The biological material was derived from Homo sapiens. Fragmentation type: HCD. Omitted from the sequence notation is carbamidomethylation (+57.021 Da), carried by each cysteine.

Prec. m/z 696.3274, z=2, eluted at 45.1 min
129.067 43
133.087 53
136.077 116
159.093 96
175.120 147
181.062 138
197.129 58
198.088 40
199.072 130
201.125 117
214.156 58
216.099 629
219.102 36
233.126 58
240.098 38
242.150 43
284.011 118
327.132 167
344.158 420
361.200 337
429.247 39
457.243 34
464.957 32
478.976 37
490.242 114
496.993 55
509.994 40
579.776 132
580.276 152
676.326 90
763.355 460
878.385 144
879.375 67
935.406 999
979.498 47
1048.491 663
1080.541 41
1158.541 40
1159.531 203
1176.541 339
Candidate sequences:
* SQQIGDSWEWR [99%]
Molecular formula: C61H86N18O20; Error: +9.8 ppm; Share of listed intensity explained: 83%; Protein match: Ubiquitin-like-conjugating enzyme ATG10 (ATG10, Q9H0Y0); Protein positions: 23-33; Protein's organism: Homo sapiens; Precursor neutral mass: 1390.640 Da; Residues whose order the peaks leave open: S1-Q2
Identified fragments:
m/z 159.093: Imm-W
m/z 175.120: y1
m/z 198.088: b2-H2O
m/z 199.072: b2-NH3
m/z 214.156: int(QI-CO)
m/z 216.099: b2
m/z 242.150: int(QI)
m/z 327.132: b3-NH3
m/z 344.158: b3
m/z 361.200: y2
m/z 429.247: a4
m/z 457.243: b4
m/z 490.242: y3
m/z 579.776: y9-H2O^2
m/z 580.276: y9-H2O^2 13C
m/z 676.326: y4
m/z 763.355: y5
m/z 878.385: y6
m/z 935.406: y7
m/z 1048.491: y8
m/z 1158.541: y9-H2O
m/z 1159.531: y9-NH3
m/z 1176.541: y9